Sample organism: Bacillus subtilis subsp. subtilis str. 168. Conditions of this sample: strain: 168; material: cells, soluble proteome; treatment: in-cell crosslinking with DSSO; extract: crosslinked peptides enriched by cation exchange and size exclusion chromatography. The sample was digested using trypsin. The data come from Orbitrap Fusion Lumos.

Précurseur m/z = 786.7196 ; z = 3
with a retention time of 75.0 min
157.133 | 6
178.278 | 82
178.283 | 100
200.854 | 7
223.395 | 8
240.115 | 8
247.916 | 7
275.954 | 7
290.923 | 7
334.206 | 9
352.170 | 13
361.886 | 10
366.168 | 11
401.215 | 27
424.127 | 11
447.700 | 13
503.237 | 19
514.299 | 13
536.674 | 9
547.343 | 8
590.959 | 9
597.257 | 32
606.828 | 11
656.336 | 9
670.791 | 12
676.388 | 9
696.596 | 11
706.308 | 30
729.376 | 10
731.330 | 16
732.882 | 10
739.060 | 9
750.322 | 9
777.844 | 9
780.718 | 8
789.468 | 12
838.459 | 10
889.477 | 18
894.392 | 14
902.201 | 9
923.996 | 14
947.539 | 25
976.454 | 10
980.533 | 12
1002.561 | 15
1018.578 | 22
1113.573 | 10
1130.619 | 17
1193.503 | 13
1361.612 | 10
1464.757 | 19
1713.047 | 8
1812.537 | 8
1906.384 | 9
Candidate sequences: {"HEVHPMYPSDFASALESLSLK": "90%"}
Modifications: none; Calculated mass: 2357.1362 Da; Precursor error: +0.3 ppm; Share of listed intensity explained: 33%; Cleavages seen: 9 of 20; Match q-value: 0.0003; Organism: Bacillus subtilis
Fragment matches:
366.168,b6^2
447.700,b7^2
503.237,b4
547.343,y5
597.257,b10^2
670.791,b11^2
676.388,y6
706.308,b12^2
731.330,b6
732.882,y14^2
780.718,parent-H2O^3
789.468,y7
894.392,b7
947.539,y9
1018.578,y10
1193.503,b10
1464.757,y14